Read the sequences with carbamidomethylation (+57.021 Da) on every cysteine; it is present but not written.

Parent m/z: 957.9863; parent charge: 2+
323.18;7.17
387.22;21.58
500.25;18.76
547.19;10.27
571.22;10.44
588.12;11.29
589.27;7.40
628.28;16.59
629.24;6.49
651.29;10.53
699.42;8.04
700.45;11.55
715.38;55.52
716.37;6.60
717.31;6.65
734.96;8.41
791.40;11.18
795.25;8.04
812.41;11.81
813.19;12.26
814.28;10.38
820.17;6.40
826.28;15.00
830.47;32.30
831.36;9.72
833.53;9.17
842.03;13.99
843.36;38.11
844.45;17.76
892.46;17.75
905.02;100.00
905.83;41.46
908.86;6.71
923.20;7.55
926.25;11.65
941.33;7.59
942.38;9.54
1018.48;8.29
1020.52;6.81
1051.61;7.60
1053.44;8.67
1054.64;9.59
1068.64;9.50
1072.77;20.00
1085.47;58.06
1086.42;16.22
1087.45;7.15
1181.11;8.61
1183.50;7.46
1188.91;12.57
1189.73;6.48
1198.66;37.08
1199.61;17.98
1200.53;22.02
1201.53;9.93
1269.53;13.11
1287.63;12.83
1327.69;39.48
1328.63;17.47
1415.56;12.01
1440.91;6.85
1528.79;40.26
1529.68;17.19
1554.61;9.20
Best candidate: TMQNLEIELQSQLSM[Oxidation]K[Label:13C(6)] (99%)
Mods: oxidation on M15 and a heavy SILAC label on K16 | Theoretical neutral mass: 1913.9534 Da | Bond coverage: 10 of 15 | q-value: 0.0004 | Observed mass: 1913.958 Da | Stretches of unproven order: T1-M2, Q3-N4, E8-L9, S14-K16
Fragment matches: 387.22 (y3), 500.25 (y4), 571.22 (b5-NH3), 628.28 (y5), 629.24 (y5 M+1), 699.42 (b6-H2O), 700.45 (b6-NH3), 715.38 (y6), 716.37 (y6 M+1), 717.31 (b6), 812.41 (b7-H2O), 830.47 (b7), 831.36 (b7 M+1), 842.03 (y14++), 843.36 (y7), 844.45 (y7 M+1), 941.33 (b8-H2O), 942.38 (b8-NH3), 1085.47 (y9), 1086.42 (y9 M+1), 1183.50 (b10-NH3), 1198.66 (y10), 1199.61 (y10 M+1), 1200.53 (b10), 1201.53 (b10 M+1), 1269.53 (b11-H2O), 1287.63 (b11), 1327.69 (y11), 1328.63 (y11 M+1), 1415.56 (b12), 1440.91 (y12), 1528.79 (b13), 1529.68 (b13 M+1)

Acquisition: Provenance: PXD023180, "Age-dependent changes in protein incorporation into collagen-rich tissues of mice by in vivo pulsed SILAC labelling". Sample: Mus musculus. Sample conditions: treatment: pulsed SILAC heavy lysine diet. Enzymatic digestion was performed using trypsin. The technique used to fragment the peptides was CID. The fragment scans are low resolution (about ±0.5 m/z).